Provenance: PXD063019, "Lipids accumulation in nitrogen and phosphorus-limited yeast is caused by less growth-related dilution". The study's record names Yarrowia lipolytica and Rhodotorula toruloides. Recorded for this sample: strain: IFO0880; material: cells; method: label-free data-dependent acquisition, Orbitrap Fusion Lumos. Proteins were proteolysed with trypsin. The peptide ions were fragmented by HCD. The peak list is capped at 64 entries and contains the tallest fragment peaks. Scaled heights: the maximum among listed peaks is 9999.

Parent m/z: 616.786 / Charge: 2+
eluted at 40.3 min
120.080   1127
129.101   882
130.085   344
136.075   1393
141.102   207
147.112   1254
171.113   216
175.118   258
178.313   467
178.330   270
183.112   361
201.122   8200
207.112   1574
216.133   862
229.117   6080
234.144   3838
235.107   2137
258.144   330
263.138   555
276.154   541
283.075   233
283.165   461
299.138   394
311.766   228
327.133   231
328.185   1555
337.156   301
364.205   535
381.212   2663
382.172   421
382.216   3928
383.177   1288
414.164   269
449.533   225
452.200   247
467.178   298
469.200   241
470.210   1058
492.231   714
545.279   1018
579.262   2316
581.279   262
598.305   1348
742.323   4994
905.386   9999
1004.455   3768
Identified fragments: 147.112 y1 | 276.154 y2 | 492.231 y4 | 579.262 y5 | 742.323 y6 | 905.386 y7 | 1004.455 y8 | 229.117 b2 | 328.185 b3 | 129.101 y1-H2O | 130.085 y1-NH3 | 258.144 y2-H2O | 201.122 a2 | 263.138 int VY | 299.138 int YY-CO | 327.133 int YY | 414.164 int YYS | 467.178 int YSSE | 136.075 immonium Y
Best candidate: DLVYYSSEEK (confident)
Modified residues: none
Share of listed intensity explained: 63%
Cleavages seen: 7 of 9
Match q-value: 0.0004